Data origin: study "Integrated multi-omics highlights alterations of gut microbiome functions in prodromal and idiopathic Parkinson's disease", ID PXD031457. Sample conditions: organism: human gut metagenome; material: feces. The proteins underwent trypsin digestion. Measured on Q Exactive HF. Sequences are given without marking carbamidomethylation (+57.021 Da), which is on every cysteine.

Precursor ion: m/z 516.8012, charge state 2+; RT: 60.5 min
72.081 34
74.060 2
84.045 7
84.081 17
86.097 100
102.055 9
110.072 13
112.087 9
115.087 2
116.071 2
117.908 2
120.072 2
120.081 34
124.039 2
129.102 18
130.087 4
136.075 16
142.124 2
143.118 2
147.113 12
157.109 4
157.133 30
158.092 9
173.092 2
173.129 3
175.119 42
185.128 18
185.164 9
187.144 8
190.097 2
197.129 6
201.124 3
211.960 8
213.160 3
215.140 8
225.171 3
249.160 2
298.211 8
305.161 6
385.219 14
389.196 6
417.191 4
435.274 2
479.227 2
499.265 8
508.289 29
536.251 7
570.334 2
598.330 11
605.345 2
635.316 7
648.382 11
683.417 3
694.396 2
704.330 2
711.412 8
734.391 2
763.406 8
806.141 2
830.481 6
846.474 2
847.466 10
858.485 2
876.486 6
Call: RLDNVIFR
Confidence in the match: about even, 50%
Could also be: RIDNVIFR [about even, 50%]
Leucine and isoleucine cannot be told apart here.
Precursor neutral mass: 1031.588 Da
Explained peaks for the first candidate: 86.097 = imm. L/I; 175.119 = y1; 120.081 = imm. F; 72.081 = imm. V; 508.289 = parent-NH3++; 385.219 = b3; 598.330 = b5; 648.382 = y5; 112.087 = imm. R-NH3; 185.164 = int(VI-CO); 158.092 = y1-NH3; 763.406 = y6; 711.412 = b6; 499.265 = b4; 305.161 = y2-NH3; 876.486 = y7; 157.109 = y1-H2O; 213.160 = int(VI); 683.417 = a6; 694.396 = b6-NH3; 858.485 = b7; 570.334 = a5; 435.274 = y3